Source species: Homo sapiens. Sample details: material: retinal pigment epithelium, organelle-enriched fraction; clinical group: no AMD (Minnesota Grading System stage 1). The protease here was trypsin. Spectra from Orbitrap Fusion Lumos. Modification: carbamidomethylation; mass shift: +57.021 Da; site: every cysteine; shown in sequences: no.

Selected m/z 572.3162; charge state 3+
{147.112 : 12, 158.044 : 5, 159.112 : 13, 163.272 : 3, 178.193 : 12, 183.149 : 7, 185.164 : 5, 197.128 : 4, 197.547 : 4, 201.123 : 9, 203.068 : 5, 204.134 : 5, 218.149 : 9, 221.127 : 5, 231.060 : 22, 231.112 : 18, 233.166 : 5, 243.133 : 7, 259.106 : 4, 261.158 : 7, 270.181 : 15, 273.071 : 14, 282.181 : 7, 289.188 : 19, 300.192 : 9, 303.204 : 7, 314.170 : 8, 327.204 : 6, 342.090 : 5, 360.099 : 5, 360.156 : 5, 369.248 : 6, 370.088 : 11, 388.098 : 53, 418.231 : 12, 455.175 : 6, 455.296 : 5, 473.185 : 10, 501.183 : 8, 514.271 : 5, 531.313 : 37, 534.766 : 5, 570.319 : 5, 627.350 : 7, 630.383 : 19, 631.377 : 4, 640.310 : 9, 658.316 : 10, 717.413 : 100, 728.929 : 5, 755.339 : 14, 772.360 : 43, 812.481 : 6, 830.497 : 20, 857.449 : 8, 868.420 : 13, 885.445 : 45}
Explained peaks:
y1 147.112
y2 218.149
y3 289.188
y4 418.231
y5 531.313
y6 630.383
y7 717.413
y8 830.497
y14(2+) 728.929
b2 259.106
b6 658.316
b7 772.360
b8 885.445
y2-17 201.123
y8-18 812.481
b6-18 640.310
b7-17 755.339
b8-17 868.420
b10-17(2+) 534.766
a2 231.112
a8 857.449
int(LE) 243.133
int(LSV-18) 282.181
int(LSV) 300.192
int(LEA) 314.170
int(VNL) 327.204
int(KVNL) 455.296
Proposed sequence: [Glu->pyro-Glu]-EFGDKVNLLSVLEAAK (leaning, 70%)
Observed mass: 1713.927 Da